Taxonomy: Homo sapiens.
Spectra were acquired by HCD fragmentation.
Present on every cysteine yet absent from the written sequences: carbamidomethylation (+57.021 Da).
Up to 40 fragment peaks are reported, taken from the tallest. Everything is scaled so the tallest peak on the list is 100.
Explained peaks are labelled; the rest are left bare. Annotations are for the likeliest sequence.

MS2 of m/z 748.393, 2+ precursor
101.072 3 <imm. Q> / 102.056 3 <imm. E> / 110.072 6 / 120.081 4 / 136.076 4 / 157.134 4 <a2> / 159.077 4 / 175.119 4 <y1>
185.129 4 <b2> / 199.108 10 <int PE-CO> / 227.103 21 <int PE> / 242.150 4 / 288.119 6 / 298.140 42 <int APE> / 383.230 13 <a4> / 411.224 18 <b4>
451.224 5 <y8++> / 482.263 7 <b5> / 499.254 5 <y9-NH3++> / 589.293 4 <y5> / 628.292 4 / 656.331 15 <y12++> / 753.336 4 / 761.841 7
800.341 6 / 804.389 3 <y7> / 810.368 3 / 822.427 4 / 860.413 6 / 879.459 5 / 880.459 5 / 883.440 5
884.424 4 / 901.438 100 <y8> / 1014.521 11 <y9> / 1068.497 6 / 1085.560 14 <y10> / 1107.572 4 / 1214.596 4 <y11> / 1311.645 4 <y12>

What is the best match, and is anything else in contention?
LAPEALPSQGEVER
ID confidence: almost certain

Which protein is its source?
Proline-, glutamic acid- and leucine-rich protein 1 (PELP1, Q8IZL8), residues 1026 to 1039.

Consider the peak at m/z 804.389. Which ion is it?
The ion y7 accounts for m/z 804.389: the last 7 residues (SQGEVER), charge 1+.

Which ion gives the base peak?
m/z 901.438 is due to y8, that is, the last 8 residues (PSQGEVER), charge 1+.

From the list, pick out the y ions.
y1, y5, y7, y8, y9, y10, y11 and y12.